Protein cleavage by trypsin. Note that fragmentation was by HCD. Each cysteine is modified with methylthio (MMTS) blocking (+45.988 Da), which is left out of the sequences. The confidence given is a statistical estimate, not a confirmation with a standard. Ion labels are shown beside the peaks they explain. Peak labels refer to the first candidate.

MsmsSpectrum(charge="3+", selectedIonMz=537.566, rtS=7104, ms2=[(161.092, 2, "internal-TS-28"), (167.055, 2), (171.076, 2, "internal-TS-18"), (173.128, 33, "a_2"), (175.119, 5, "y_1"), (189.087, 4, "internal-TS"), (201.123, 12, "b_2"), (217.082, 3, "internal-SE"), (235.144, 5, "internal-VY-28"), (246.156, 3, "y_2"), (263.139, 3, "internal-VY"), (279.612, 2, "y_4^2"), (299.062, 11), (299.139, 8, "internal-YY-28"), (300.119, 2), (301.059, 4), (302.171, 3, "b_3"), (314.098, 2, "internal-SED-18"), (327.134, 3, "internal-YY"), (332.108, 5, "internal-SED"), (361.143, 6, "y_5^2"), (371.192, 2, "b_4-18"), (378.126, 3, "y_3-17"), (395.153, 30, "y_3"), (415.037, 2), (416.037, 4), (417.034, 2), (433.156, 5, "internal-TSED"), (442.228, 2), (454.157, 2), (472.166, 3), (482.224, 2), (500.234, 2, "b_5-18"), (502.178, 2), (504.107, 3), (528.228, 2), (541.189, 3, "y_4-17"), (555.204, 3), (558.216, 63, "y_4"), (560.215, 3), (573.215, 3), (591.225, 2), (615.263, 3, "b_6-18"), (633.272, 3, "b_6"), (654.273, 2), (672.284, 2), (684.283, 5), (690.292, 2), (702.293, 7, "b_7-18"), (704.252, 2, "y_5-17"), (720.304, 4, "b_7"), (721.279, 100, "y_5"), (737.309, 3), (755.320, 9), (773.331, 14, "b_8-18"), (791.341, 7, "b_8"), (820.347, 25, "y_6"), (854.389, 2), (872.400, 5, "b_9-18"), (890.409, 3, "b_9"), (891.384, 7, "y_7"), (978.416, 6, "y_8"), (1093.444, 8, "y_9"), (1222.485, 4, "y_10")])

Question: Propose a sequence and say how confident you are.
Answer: SLTSEDSAVYYCAR (prob. 99%)

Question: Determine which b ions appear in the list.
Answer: b2, b3, b6, b7, b8 and b9.